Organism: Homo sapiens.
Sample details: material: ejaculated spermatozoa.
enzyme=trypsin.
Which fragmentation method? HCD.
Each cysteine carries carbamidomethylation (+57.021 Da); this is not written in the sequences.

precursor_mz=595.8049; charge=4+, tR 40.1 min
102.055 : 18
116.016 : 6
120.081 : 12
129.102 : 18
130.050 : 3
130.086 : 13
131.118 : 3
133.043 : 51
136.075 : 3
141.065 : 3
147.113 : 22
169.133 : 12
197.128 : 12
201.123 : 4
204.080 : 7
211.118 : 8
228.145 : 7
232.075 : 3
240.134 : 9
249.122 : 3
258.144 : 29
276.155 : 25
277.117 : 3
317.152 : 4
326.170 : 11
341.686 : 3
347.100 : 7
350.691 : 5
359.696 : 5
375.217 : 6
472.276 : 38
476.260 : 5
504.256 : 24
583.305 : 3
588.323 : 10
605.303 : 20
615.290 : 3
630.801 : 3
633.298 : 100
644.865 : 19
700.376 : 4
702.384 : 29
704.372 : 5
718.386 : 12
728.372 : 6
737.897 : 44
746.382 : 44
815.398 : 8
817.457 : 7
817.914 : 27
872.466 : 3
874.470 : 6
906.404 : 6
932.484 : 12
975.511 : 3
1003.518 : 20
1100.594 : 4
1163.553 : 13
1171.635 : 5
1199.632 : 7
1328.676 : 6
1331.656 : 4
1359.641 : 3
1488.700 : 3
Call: ARFEELCADLFRGTLEPVEK
Estimated confidence: confident, 99%
Calculated mass: 2379.1893 Da
Error: +0.5 ppm
Matched intensity: 81%
Cleavages seen: 13 of 19
Protein match: Heat shock 70 kDa protein 1-like (HSPA1L, P34931)
Residues the ladder does not order: A1-R2, F11-R12, G13-E16, P17-V18
Marked peaks: 147.113: y1, 276.155: y2, 472.276: y4, 872.466: y8, 588.323: y10++, 644.865: y11++, 702.384: y12++, 737.897: y13++, 817.914: y14++, 583.305: y15+++, 228.145: b2, 375.217: b3, 504.256: b4, 633.298: b5, 317.152: b5++, 746.382: b6, 906.404: b7, 129.102: y1-H2O, 130.086: y1-NH3, 258.144: y2-H2O, 211.118: b2-NH3, 615.290: b5-H2O, 728.372: b6-H2O, 476.260: a4, 605.303: a5, 718.386: a6, 169.133: PV-CO internal, 197.128: PV internal, 204.080: CA-CO internal, 232.075: CA internal, 249.122: FE-CO internal, 277.117: FE internal, 326.170: EPV internal, 347.100: CAD internal, 102.055: imm. E, 120.081: imm. F, 133.043: imm. C(cam)